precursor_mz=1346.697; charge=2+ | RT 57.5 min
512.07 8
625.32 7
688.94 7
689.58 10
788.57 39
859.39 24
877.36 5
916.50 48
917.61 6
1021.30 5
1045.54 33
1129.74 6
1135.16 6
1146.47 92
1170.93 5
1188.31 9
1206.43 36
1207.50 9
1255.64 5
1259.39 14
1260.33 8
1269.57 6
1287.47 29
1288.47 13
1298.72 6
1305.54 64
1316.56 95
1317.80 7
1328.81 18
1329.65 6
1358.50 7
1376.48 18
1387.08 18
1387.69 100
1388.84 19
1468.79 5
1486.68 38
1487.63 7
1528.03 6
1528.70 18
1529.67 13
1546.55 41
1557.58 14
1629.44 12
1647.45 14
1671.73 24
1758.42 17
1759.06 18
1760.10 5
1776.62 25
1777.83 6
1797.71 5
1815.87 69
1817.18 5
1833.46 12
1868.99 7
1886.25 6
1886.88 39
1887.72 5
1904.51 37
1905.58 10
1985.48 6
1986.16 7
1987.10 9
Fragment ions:
788.57 → y(7)
916.50 → y(9) +GA
1045.54 → y(10) +E
1146.47 → y(11) +T
1259.39 → y(12) +L
1316.56 → y(13) +G
1387.69 → y(14) +A
1486.68 → y(15) +V
1557.58 → y(16) +A
1671.73 → y(17) +N
1815.87 → y(19) +GS
1886.88 → y(20) +A
877.36 → b(8)
1021.30 → b(10) +GS
1206.43 → b(12) +NA
1305.54 → b(13) +V
1376.48 → b(14) +A
1546.55 → b(16) +GL
1776.62 → b(18) +TE
1298.72 → y(13)-H2O
1468.79 → y(15)-H2O
1797.71 → y(19)-H2O
1868.99 → y(20)-H2O
512.07 → b(5)-H2O
625.32 → b(6)-H2O
1188.31 → b(12)-H2O
1287.47 → b(13)-H2O
1358.50 → b(14)-H2O
1528.70 → b(16)-H2O
859.39 → y(8) or b(8)-H2O
1759.06 → y(18) or b(18)-H2O
917.61 → y(9) M+1
1207.50 → b(12) M+1
1260.33 → y(12) M+1
1288.47 → b(13)-H2O M+1
1388.84 → y(14) M+1
1487.63 → y(15) M+1
Sequence: SLTDLIYAGSNAVAGLTEGAVNDAIEK
P(correct): 0.99
Modified residues: none
Formula: C116H190N30O43
Calculated monoisotopic mass: 2691.3603 Da
Backbone bonds with an ion: 12 of 26
Observed mass: 2691.379 Da
Order taken from the database: S1-Y7, G9-S10, G19-A20, V21-K27

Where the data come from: The study covers Acetobacterium wieringae and Anaerotignum neopropionicum DSM 3847. Conditions of this sample: strain: Acetobacterium wieringae strain JM + Anaerotignum neopropionicum DSM 3847; material: cell pellet; treatment: carbon monoxide with 20 mM acetate; medium: basal medium with 1 mM formate, 0.1 g/L yeast extract, 20 mM acetate, CO/N2/CO2 (50:30:20) headspace; time: day 4; extract: SDS lysate, in-gel trypsin digest; fraction: gel slice 2. enzyme=trypsin. Fragment spectra were generated by CID and measured on LTQ Orbitrap. The fragment scans are low resolution (about ±0.5 m/z).